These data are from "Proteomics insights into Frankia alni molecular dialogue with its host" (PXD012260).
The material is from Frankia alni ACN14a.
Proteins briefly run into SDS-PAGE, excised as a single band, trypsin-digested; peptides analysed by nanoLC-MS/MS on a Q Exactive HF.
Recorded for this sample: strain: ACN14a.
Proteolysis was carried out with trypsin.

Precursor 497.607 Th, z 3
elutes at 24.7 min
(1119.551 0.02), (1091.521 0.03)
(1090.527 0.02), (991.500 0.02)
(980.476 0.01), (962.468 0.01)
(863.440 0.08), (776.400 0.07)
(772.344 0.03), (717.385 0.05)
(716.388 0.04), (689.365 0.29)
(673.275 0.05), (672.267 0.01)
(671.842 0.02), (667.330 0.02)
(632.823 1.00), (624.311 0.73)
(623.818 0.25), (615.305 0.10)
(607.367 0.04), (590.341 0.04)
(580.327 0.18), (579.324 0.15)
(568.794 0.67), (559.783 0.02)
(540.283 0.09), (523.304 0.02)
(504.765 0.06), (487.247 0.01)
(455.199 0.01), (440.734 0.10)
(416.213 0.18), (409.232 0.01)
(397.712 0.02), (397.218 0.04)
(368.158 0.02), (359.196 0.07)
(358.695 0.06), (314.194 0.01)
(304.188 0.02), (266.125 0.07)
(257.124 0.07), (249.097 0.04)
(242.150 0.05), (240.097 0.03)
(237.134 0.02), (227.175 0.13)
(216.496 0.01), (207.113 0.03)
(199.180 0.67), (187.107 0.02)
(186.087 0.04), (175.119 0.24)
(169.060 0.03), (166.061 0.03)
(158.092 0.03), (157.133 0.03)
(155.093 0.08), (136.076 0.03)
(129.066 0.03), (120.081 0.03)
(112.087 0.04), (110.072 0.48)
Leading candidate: IIQGAQSGEYLRR (confident, 99%)
Intensity explained: 71%
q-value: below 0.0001
Taxon: Frankia alni
Stretches of unproven order: G8-E9, Y10-R12
Ions assigned:
m/z 632.823: y11²⁺
m/z 624.311: y11-NH3²⁺
m/z 568.794: y10²⁺
m/z 199.180: a2
m/z 689.365: y12²⁺
m/z 623.818: y11-H2O²⁺
m/z 175.119: y1
m/z 227.175: b2
m/z 440.734: y7²⁺
m/z 540.283: y9²⁺
m/z 863.440: y7-NH3
m/z 257.124: int(QGA)
m/z 776.400: y6-NH3
m/z 504.765: y8²⁺
m/z 242.150: int(IQ)
m/z 397.218: y6²⁺
m/z 186.087: int(QG)
m/z 112.087: immonium R-NH3
m/z 590.341: y4-NH3
m/z 607.367: y4
m/z 129.066: int(GA)
m/z 136.076: immonium Y
m/z 158.092: y1-NH3
m/z 559.783: y10-H2O²⁺
m/z 1119.551: y10-NH3
m/z 991.500: y8-NH3
m/z 304.188: y4²⁺
m/z 314.194: y2-NH3